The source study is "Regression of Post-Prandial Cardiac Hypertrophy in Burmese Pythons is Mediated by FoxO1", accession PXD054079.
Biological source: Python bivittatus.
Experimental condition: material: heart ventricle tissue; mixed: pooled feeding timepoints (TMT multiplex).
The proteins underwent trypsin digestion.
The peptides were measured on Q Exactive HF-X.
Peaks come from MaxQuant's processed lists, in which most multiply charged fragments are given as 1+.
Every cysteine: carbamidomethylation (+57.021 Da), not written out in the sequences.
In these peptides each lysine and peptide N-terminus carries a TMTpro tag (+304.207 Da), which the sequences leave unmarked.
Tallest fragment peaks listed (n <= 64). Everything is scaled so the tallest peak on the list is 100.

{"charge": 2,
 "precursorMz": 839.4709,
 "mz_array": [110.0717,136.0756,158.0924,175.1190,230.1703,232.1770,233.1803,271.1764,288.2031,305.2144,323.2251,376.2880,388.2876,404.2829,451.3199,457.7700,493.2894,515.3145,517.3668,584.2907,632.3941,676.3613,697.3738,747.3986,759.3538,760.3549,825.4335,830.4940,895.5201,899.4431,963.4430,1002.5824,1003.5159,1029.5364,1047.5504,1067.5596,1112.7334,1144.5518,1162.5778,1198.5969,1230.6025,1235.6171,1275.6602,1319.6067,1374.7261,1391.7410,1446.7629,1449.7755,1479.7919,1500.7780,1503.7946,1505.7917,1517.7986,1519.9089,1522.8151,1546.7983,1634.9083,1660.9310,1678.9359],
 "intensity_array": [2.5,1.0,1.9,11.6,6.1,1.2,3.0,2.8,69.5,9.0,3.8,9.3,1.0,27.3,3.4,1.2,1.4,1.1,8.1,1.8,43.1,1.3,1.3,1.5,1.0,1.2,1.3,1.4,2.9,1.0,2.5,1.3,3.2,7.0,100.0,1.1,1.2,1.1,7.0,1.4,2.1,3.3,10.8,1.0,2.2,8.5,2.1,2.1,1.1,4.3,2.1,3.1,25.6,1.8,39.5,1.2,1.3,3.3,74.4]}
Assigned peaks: 158.0924 y1-NH3 | 175.1190 y1 | 271.1764 y2-NH3 | 288.2031 y2 | 305.2144 whole tag | 376.2880 a1 | 404.2829 b1 | 517.3668 b2 | 632.3941 b3 | 676.3613 y6 | 747.3986 y7 | 830.4940 b5 | 1002.5824 b7 | 1144.5518 y11-NH3
Candidate sequences:
1) VIDPTTASSVDLR | 0.99
Elemental formula: C66[13C]7H125N17[15N]2O25 | Share of listed intensity explained: 35% | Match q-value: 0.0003 | Organism: Python bivittatus | Observed mass: 1676.927 Da